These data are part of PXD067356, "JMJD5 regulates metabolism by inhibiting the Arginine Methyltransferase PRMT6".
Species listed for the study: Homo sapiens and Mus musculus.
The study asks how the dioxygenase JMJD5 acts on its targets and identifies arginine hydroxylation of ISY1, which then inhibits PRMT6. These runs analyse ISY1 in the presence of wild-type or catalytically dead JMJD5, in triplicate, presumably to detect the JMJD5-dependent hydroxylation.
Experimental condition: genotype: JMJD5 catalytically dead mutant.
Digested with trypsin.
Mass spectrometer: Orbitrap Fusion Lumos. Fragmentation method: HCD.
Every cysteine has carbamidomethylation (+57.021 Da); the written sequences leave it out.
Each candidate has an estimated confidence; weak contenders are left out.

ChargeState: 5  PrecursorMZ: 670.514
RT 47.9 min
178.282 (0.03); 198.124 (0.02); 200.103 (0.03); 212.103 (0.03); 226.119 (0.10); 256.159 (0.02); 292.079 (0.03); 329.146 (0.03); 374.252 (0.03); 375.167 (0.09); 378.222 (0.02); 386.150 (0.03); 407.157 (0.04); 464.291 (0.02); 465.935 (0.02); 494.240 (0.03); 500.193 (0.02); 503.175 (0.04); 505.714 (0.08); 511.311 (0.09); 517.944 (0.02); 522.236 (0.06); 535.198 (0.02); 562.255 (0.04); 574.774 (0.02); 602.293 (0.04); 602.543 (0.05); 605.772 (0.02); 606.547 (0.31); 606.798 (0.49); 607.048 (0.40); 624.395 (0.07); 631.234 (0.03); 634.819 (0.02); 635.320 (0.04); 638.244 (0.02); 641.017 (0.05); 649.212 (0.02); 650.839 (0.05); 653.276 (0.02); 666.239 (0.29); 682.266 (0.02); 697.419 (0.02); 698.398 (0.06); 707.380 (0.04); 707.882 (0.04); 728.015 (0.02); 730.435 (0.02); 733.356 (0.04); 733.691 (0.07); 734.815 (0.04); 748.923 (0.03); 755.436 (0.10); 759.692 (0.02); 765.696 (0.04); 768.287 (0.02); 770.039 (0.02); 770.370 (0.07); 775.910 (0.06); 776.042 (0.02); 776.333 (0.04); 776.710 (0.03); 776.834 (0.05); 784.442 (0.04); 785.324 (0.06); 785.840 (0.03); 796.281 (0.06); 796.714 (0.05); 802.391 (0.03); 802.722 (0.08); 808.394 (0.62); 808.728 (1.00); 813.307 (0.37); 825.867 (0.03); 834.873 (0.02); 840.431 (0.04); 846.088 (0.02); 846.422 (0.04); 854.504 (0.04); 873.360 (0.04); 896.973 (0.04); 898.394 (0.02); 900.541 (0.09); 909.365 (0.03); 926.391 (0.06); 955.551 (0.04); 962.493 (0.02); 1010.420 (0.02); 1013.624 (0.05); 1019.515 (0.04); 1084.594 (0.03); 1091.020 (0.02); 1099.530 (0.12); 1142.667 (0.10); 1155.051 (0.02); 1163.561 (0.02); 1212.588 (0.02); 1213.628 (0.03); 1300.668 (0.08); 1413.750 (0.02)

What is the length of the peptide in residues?
It contains 27 residues.

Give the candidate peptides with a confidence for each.
MCPNYFIPQCNMLEHLSEETVMLHARK
Confidence: very high, 99%

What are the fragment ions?
256.16 -> y4^2, 292.08 -> b2, 374.25 -> y3, 375.17 -> internal PNY, 378.22 -> y6^2, 386.15 -> internal PQC, 500.19 -> internal PQCN, 503.18 -> b4, 511.31 -> y4, 522.24 -> internal PNYF, 535.20 -> internal CPNY, 624.40 -> y5, 631.23 -> internal PQCNM, 635.32 -> internal PNYFI, 638.24 -> a5, 649.21 -> b5-NH3, 650.84 -> y11^2, 666.24 -> b5, 707.38 -> y12^2, 707.88 -> y12^2 13C, 733.36 -> y18^3, 733.69 -> y18^3 13C, 755.44 -> y6, 775.91 -> y13^2, 776.04 -> y19^3, 796.28 -> b6-NH3, 808.39 -> y20^3, 808.73 -> y20^3 13C, 813.31 -> b6, 840.43 -> y14^2, 846.09 -> y21^3, 846.42 -> y21^3 13C, 854.50 -> y7, 896.97 -> y15^2, 898.39 -> a7, 909.37 -> b7-NH3, 926.39 -> b7, 955.55 -> y8, 962.49 -> y16^2, 1019.52 -> y17^2, 1084.59 -> y9, 1091.02 -> y18-NH3^2, 1099.53 -> y18^2, 1155.05 -> y19-NH3^2, 1163.56 -> y19^2, 1213.63 -> y10, 1300.67 -> y11, 1413.75 -> y12
Likely interfering peptide: AQELGLVELLEK/2 at m/z 671.38, with 200.10 -> b2, 329.15 -> b3, 730.44 -> y6, 900.54 -> y8, 1013.62 -> y9, 1142.67 -> y10